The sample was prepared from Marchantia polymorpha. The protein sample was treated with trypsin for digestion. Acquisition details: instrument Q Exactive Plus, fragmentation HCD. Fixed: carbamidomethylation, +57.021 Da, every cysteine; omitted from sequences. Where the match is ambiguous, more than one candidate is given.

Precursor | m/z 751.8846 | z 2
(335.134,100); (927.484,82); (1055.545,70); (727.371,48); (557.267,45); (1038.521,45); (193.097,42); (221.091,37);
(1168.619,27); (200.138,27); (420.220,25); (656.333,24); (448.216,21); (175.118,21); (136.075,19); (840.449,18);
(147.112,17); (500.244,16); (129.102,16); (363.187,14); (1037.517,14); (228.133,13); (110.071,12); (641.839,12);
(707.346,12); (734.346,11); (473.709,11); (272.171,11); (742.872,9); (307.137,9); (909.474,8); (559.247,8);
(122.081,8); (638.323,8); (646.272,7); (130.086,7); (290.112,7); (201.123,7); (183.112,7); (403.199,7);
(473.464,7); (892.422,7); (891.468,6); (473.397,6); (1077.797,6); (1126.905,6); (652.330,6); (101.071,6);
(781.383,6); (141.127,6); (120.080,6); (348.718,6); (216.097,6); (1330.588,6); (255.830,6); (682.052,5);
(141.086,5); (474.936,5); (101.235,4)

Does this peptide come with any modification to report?
Nope.

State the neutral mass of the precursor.
That works out to 1501.755 Da: (m/z − 1.00728) × 2.

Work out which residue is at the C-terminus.
Lysine (K).

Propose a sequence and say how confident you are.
{"GYNIQSLAVGHSEK": 0.99}

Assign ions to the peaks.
{"imm(Q)": 101.071, "imm(H)": 110.071, "y1-H2O": 129.102, "y1-NH3": 130.086, "imm(Y)": 136.075, "y1": 147.112, "int(SL-H2O)": 183.112, "a2": 193.097, "int(NI-CO)": 200.138, "int(SL)": 201.123, "int(QS)": 216.097, "b2": 221.091, "int(NI)": 228.133, "a3": 307.137, "b3": 335.134, "y3": 363.187, "a4": 420.220, "b4": 448.216, "y4": 500.244, "y5": 557.267, "b5-NH3": 559.247, "y6-H2O": 638.323, "y12²⁺": 641.839, "y6": 656.333, "y7": 727.371, "precursor-H2O²⁺": 742.872, "y8": 840.449, "y9-H2O": 909.474, "y9": 927.484, "y10-NH3": 1038.521, "y10": 1055.545, "y11": 1168.619}

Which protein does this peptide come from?
ACT domain-containing protein (AXG93_1335s1440, A0A176W859), residues 351 to 364; the same sequence is also encoded elsewhere (other genes: 1).

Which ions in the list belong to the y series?
y1, y3, y4, y5, y6, y7, y8, y9, y10, y11 and y12.

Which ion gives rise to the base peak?
The m/z 335.134 peak is b3, meaning the first 3 residues (GYN), charge 1+.

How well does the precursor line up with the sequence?
Calculated m/z: 751.8835; error: +1.4 ppm.